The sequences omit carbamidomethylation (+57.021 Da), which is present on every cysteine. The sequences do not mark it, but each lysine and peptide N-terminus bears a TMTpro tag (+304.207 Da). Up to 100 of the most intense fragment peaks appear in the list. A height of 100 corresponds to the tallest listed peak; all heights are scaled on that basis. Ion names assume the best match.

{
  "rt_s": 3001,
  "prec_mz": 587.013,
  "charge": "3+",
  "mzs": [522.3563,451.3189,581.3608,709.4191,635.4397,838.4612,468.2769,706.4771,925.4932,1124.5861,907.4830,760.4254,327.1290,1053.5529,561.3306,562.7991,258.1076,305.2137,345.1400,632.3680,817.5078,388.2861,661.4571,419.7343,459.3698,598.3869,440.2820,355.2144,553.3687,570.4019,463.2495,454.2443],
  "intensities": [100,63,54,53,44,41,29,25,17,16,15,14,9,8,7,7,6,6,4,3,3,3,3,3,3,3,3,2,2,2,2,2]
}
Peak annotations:
mz,ion
451.3189,y1 +K
522.3563,y2 +A
635.4397,y3 +L
706.4771,y4 +A
468.2769,b1 +Y
581.3608,b2 +I
709.4191,b3 +Q
838.4612,b4 +E
925.4932,b5 +S
1053.5529,b6 +Q
1124.5861,b7 +A
817.5078,y5-NH3
907.4830,b5-H2O
440.2820,a1
553.3687,a2
258.1076,int QE
327.1290,int QES-H2O
345.1400,int QES
305.2137,cleaved tag
Likeliest peptide: YIQESQALAK (prob. 99%)
Elemental formula: C67[13C]14H133N15[15N]4O23; Explained intensity: 90%; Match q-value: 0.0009; Protein: Alpha-fetoprotein (AFP, P02771); Species: Homo sapiens

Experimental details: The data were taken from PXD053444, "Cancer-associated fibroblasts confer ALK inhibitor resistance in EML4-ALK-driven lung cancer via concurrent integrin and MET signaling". The sample was obtained from Homo sapiens. Conditions of this sample: run type: fraction series; extract: whole proteome (no phospho-enrichment); tmt channels: vehicle (DMSO) or ALK inhibitor (AL1), monoculture or coculture with fibroblasts, 4 replicates each; fraction: 16. The digest was prepared with trypsin. These spectra were measured on Q Exactive.